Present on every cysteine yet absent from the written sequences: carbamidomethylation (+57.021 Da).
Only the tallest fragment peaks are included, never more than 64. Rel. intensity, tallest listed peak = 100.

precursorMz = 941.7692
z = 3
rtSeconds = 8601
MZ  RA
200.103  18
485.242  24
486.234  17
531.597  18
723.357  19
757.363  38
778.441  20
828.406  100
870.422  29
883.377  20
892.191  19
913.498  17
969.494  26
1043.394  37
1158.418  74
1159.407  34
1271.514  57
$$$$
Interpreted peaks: 1158.42 y9, 1271.51 y10, 1043.39 y8, 870.42 b9, 969.49 b10, 883.38 y7, 200.10 int AQ
Putative IDs:
#1 VGDAELDGLVAQADVVLDCCDNFATR: 60%

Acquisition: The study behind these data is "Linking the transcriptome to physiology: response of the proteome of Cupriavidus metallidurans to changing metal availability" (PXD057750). Species sampled: Cupriavidus metallidurans CH34. The sample: medium: Tris-buffered mineral salt medium with sodium gluconate. Protease: trypsin. The measurements used Orbitrap Exploris 480 as the mass spectrometer and HCD for fragmentation.